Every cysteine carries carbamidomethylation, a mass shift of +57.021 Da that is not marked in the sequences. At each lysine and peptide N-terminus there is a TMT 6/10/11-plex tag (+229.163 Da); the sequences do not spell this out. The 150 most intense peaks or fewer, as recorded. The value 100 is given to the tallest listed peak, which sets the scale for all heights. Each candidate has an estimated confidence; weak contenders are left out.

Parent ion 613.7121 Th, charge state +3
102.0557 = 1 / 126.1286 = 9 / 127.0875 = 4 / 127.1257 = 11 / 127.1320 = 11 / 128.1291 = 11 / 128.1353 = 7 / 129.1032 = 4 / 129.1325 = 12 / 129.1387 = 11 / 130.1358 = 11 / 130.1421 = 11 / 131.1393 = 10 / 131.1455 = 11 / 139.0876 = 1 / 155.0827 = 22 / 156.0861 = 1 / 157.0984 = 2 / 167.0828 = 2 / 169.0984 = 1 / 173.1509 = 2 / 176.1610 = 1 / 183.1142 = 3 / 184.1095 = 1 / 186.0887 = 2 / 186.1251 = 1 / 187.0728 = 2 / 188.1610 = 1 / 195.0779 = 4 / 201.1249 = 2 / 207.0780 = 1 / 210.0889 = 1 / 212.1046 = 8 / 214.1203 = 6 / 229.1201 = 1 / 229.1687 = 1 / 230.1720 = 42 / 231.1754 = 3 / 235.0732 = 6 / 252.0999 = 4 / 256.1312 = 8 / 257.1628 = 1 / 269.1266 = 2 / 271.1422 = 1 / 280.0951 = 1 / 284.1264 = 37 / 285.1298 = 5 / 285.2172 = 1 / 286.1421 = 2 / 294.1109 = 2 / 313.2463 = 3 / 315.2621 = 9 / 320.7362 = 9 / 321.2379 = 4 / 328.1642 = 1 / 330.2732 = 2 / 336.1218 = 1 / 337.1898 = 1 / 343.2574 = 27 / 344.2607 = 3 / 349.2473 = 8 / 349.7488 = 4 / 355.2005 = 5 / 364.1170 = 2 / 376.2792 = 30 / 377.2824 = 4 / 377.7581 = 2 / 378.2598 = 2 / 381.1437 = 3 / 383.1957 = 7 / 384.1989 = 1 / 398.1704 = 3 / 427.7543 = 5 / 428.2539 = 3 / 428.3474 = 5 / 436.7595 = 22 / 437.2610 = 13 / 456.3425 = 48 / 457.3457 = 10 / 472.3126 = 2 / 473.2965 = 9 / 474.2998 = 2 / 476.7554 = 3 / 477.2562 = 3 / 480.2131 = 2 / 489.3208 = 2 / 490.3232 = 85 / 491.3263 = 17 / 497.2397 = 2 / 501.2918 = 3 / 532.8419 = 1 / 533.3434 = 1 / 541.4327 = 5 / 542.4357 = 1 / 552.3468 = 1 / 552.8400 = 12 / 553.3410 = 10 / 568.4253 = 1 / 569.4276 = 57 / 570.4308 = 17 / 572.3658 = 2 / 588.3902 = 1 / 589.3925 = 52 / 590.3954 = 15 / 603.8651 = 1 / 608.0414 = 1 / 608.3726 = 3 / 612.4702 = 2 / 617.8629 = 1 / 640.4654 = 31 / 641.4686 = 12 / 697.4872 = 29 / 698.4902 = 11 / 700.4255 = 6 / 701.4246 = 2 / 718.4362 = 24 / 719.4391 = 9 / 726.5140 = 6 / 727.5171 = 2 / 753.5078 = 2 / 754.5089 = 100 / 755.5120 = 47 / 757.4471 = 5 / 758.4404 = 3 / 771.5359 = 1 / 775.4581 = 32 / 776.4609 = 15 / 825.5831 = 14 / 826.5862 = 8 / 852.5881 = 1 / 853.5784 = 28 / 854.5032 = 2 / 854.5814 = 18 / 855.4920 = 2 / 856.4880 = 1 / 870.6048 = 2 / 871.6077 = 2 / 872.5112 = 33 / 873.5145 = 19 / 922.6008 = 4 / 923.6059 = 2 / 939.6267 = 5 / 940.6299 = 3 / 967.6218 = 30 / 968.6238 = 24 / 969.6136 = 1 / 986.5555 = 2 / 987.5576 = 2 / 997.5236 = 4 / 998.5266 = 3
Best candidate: LLLAGGVNPGEVNK
Reliability: almost certain, 99%
PTMs: only the fixed ones; Precursor error: +6.2 ppm; Bonds covered: 13 of 13; Order taken from the database: none
Labelled peaks: y1 = 376.2792, y2 = 490.3232, y3 = 589.3925, y4 = 718.4362, y5 = 775.4581, y6 = 872.5112, y6^2+ = 436.7595, y7 = 986.5555, b1 = 343.2574, b2 = 456.3425, b3 = 569.4276, b4 = 640.4654, b5 = 697.4872, b6 = 754.5089, b7 = 853.5784, b8 = 967.6218, y2-H2O = 472.3126, y2-NH3 = 473.2965, y3-NH3 = 572.3658, y4-H2O = 700.4255, y5-H2O = 757.4471, y6-H2O = 854.5032, y6-NH3 = 855.4920, y6-H2O^2+ = 427.7543, a1 = 315.2621, a2 = 428.3474, a3 = 541.4327, a4 = 612.4702, a6 = 726.5140, a7 = 825.5831, a8 = 939.6267, p-NH3^3+ = 608.0414, internal-PG-CO = 127.0875, internal-GV-CO = 129.1032, internal-PG = 155.0827, internal-GV = 157.0984, internal-NP-CO = 184.1095, internal-AGG = 186.0887, internal-VN-CO = 186.1251, internal-GE = 187.0728, internal-EV-CO = 201.1249, internal-NP = 212.1046, internal-VN = 214.1203, internal-EV = 229.1201, internal-NPG = 269.1266, internal-GVN = 271.1422, internal-PGE = 284.1264, internal-GEV = 286.1421, internal-GGVN = 328.1642, internal-PGEV = 383.1957, internal-NPGE = 398.1704, internal-PGEVN = 497.2397, imm. E = 102.0557, tag ion = 230.1720, tag reporter = 126.1286, tag reporter = 127.1257, tag reporter = 127.1320, tag reporter = 128.1291, tag reporter = 128.1353, tag reporter = 129.1325, tag reporter = 129.1387, tag reporter = 130.1358, tag reporter = 130.1421, tag reporter = 131.1393, tag reporter = 131.1455, internal-PG M+1 = 156.0861, tag ion M+1 = 231.1754, internal-PGE M+1 = 285.1298, b1 M+1 = 344.2607, y1 M+1 = 377.2824, internal-PGEV M+1 = 384.1989, y6-H2O^2+ M+1 = 428.2539, y6^2+ M+1 = 437.2610, b2 M+1 = 457.3457, y2-NH3 M+1 = 474.2998, y2 M+1 = 491.3263, a3 M+1 = 542.4357, b3 M+1 = 570.4308, y3 M+1 = 590.3954, b4 M+1 = 641.4686, b5 M+1 = 698.4902, y4-H2O M+1 = 701.4246, y4 M+1 = 719.4391, a6 M+1 = 727.5171, b6 M+1 = 755.5120, y5 M+1 = 776.4609, a7 M+1 = 826.5862, b7 M+1 = 854.5814, y6-NH3 M+1 = 856.4880, y6 M+1 = 873.5145, a8 M+1 = 940.6299, b8 M+1 = 968.6238, y7 M+1 = 987.5576

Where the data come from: Sample source (organism): Desulfitobacterium hafniense DCB-2. Conditions of this sample: strain: DCB-2; material: cells; extract: OFF-Gel peptide fraction; fraction: 06. Proteolysis: trypsin. Note that the data were acquired on Orbitrap Fusion Lumos with HCD fragmentation.